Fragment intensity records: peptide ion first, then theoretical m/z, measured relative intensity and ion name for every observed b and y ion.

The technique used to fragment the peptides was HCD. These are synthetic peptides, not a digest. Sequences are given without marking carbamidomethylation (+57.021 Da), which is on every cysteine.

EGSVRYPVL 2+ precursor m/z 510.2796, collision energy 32
132.1019 <100%> "y1"
328.2231 <15%> "y3"
346.6718 <12%> "b6++"
395.1981 <27%> "b7++"
444.7323 <15%> "b8++"
529.2729 <24%> "b5"
692.3362 <61%> "b6"
746.4559 <14%> "y6"
833.4880 <32%> "y7"
888.4574 <59%> "b8"
890.5094 <22%> "y8"

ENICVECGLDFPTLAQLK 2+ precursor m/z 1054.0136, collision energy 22
147.1128 <7%> "y1"
244.0928 <20%> "b2"
260.1969 <19%> "y2"
357.1768 <20%> "b3"
388.2554 <30%> "y3"
459.2926 <46%> "y4"
517.2075 <23%> "b4"
572.3766 <11%> "y5"
616.2759 <35%> "b5"
673.4243 <4%> "y6"
745.3185 <24%> "b6"
770.4771 <100%> "y7"
795.9135 <1%> "y14++"
875.9288 <22%> "y15++"
905.3492 <14%> "b7"
917.5455 <46%> "y8"
932.4708 <16%> "y16++"
962.3706 <7%> "b8"
989.4922 <1%> "y17++"
1032.5724 <58%> "y9"
1075.4547 <19%> "b9"
1145.6565 <12%> "y10"
1190.4817 <19%> "b10"
1202.6780 <43%> "y11"
1337.5500 <24%> "b11"
1362.7086 <43%> "y12"
1491.7512 <58%> "y13"
1535.6505 <2%> "b13"
1590.8196 <20%> "y14"
1648.7345 <5%> "b14"
1719.7717 <4%> "b15"
1750.8502 <12%> "y15"
1847.8302 <3%> "b16"

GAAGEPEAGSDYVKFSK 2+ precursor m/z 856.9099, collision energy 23
147.1128 <1%> "y1"
200.1030 <6%> "b3"
234.1448 <7%> "y2"
257.1244 <4%> "b4"
381.2133 <9%> "y3"
386.1670 <43%> "b5"
509.3082 <10%> "y4"
608.3766 <2%> "y5"
612.2624 <5%> "b7"
664.3301 <100%> "y12++"
683.2995 <11%> "b8"
728.8514 <5%> "y13++"
740.3210 <4%> "b9"
757.3621 <20%> "y14++"
771.4399 <8%> "y6"
783.8572 <5%> "b16++"
792.8807 <31%> "y15++"
828.3992 <1%> "y16++"
886.4669 <1%> "y7"
942.3799 <5%> "b11"
973.4989 <4%> "y8"
1030.5204 <17%> "y9"
1101.5575 <11%> "y10"
1204.5117 <6%> "b13"
1230.6001 <2%> "y11"
1327.6528 <89%> "y12"
1332.6067 <5%> "b14"
1479.6750 <3%> "b15"
1566.7070 <2%> "b16"